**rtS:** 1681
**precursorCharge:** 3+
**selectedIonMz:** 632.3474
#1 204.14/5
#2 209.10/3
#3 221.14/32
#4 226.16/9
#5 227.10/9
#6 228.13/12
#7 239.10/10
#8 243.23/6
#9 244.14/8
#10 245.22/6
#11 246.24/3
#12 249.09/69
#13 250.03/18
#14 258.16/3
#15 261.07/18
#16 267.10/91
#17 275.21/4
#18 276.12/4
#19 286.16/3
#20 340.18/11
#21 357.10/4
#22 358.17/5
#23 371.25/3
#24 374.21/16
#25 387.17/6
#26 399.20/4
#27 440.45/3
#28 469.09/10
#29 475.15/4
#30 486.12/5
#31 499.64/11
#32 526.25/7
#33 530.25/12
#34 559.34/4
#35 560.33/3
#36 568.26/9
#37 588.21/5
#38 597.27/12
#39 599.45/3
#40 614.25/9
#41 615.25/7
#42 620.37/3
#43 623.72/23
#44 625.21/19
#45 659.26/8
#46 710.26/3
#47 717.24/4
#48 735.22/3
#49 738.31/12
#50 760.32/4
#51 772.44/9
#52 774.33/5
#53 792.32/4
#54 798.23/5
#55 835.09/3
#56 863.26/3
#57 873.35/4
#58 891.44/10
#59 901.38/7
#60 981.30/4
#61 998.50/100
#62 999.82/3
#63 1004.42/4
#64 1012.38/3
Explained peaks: b9 at 998.50 | y3 at 374.21 | b2 at 228.13 | b9^2 at 499.64 | b10^2 or b5-NH3 at 568.26 | b12-H2O^2 at 659.26 | y7 at 760.32 | y2 at 275.21 | y9 at 1012.38 | y2-NH3 at 258.16 | y11^2 at 620.37
Match: VKDELANIDHSIADVKK, 0.99
PTMs: none
Theoretical neutral mass: 1894.0160 Da
Bonds covered: 7 of 16
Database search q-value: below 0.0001
Order not shown by the fragments: V1-K2, D3-A6, N7-I8, S11-D14

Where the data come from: The sample analysed here came from Bacillus subtilis subsp. subtilis NCIB 3610 = ATCC 6051 = DSM 10. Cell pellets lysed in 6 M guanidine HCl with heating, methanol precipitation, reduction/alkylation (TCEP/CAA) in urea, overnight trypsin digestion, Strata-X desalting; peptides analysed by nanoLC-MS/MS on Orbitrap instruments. The sample: strain: NCIB 3610; material: pellicle biofilm cells; time: 28 h. Proteolytic enzyme: trypsin. The spectra were recorded with HCD fragmentation. MS2 resolution: low (0.5 m/z tolerance).